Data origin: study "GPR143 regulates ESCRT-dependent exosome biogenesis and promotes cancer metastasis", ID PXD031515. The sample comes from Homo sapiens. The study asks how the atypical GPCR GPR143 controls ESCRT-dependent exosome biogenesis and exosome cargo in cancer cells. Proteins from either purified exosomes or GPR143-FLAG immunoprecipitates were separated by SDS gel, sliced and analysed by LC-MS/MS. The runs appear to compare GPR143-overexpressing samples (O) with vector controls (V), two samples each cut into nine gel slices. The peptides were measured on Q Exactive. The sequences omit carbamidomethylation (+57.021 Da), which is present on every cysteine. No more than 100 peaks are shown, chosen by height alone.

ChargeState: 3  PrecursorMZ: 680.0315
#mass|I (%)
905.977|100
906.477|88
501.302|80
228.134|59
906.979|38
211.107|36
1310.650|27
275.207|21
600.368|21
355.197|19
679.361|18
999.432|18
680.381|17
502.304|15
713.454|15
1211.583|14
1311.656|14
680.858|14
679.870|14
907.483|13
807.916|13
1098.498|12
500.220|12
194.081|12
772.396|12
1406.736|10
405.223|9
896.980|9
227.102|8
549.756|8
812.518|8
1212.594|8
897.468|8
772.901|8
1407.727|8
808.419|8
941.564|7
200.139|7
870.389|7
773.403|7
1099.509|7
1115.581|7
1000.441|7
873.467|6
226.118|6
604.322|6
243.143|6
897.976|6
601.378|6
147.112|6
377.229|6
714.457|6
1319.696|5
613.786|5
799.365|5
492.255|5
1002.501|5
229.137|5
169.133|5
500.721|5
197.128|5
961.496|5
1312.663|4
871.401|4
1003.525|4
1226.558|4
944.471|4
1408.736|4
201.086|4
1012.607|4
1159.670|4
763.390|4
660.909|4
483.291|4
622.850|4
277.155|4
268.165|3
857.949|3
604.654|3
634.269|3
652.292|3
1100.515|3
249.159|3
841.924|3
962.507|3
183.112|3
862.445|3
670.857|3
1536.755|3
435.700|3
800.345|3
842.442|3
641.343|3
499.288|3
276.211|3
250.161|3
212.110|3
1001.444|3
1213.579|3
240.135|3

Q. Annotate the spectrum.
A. 147.112 -> y_1 +K, 275.207 -> y_2 +K, 501.302 -> y_4 +PE, 600.368 -> y_5 +V, 713.454 -> y_6 +I, 812.518 -> y_7 +V, 941.564 -> y_8 +E, 1012.607 -> y_9 +A, 1159.670 -> y_10 +F, 1319.696 -> y_11 +C, 1406.736 -> y_12 +S, 772.396 -> y_13(2+) +H, 807.916 -> y_14(2+) +A, 905.977 -> y_16(2+) +PV, 604.322 -> y_16(3+), 228.134 -> b_2 +VQ, 1226.558 -> b_11, 613.786 -> b_11(2+), 483.291 -> y_4-H2O, 763.390 -> y_13-H2O(2+), 896.980 -> y_16-H2O(2+), 897.468 -> y_16-NH3(2+), 961.496 -> y_17-NH3(2+), 211.107 -> b_2-NH3, 200.139 -> a_2, 169.133 -> internal-PV-CO, 197.128 -> internal-PV, 201.086 -> internal-AE, 226.118 -> internal-QP, 227.102 -> internal-PE, 268.165 -> internal-PVA, 355.197 -> internal-PEK, 405.223 -> internal-PVAH, 492.255 -> internal-PVAHS, 652.292 -> internal-PVAHSC, 212.110 -> b_2-NH3 iso1, 229.137 -> b_2 iso1, 276.211 -> y_2 iso1, 502.304 -> y_4 iso1, 601.378 -> y_5 iso1, 604.654 -> y_16(3+) iso1, 714.457 -> y_6 iso1, 772.901 -> y_13(2+) iso1, 773.403 -> y_13(2+) iso2, 808.419 -> y_14(2+) iso1, 897.976 -> y_16-NH3(2+) iso1, 906.477 -> y_16(2+) iso1, 906.979 -> y_16(2+) iso2, 907.483 -> y_16(2+) iso3, 1407.727 -> y_12 iso1, 1408.736 -> y_12 iso2

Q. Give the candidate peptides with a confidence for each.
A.
- VQPVAHSCFAEVIVPEKK (99%)